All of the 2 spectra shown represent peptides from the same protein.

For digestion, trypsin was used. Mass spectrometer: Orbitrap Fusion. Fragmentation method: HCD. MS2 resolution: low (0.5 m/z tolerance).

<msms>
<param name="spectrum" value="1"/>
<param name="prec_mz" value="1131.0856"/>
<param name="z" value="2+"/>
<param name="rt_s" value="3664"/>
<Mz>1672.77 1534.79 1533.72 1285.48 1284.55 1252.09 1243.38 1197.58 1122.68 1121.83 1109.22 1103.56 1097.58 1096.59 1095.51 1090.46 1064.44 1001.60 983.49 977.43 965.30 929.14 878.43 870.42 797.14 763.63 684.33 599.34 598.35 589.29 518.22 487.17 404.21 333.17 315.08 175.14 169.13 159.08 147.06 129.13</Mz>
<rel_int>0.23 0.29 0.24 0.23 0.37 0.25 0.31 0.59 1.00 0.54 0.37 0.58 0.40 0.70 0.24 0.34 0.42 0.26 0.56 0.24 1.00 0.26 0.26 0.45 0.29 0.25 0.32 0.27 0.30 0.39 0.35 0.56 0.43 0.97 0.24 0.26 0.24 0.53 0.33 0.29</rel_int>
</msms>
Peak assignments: 333.17 = y2; 1096.59 = b9; 1197.58 = b10; 983.49 = b8; 1121.83 = parent-18^2; 159.08 = imm(W); 870.42 = b7; 404.21 = y3; 1064.44 = y10; 1097.58 = b9 iso1; 589.29 = y5; 1284.55 = b11; 518.22 = y4; 147.06 = y1; 684.33 = b6; 129.13 = y1-18; 977.43 = y9; 315.08 = y2-18; 1095.51 = y19^2; 1672.77 = b15; 1285.48 = b11 iso1
Candidate peptides: {"ARINTQWLLTSGTTEANAWK": 0.99}

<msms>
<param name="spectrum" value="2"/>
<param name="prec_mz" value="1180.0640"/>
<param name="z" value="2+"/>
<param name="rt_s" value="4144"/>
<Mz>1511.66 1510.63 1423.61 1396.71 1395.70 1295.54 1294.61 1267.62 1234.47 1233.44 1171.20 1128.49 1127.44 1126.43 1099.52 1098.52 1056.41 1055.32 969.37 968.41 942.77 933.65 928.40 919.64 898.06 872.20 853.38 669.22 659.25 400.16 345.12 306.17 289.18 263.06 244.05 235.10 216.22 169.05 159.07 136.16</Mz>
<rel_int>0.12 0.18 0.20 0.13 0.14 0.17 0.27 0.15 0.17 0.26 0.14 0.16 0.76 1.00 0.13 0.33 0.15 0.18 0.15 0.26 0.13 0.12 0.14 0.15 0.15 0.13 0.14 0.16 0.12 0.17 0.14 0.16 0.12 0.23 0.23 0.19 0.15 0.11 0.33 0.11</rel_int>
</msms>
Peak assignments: 1126.43 = b10; 1127.44 = b10 iso1; 1098.52 = y22^2 or a10; 159.07 = imm(W); 1294.61 = b12; 968.41 = b8; 1233.44 = y13; 263.06 = b2; 235.10 = a2; 1055.32 = b9; 1510.63 = b14; 1295.54 = b12 iso1; 1234.47 = y13 iso1; 306.17 = y2; 1056.41 = b9 iso1; 969.37 = b8 iso1; 1171.20 = parent-18^2; 1395.70 = b13; 853.38 = b7; 345.12 = y3-18; 1396.71 = b13 iso1; 1511.66 = b14 iso1
Candidate peptides: {"YVLTGRYDSAPATDGSGTALGWT": 0.99}

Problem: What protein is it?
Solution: Streptavidin (P22629, Streptomyces avidinii).

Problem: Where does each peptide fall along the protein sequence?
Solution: YVLTGRYDSAPATDGSGTALGWT (78-100), ARINTQWLLTSGTTEANAWK (126-145).

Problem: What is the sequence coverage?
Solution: Of the 183 residues in the protein, the peptides cover 43, or 23%.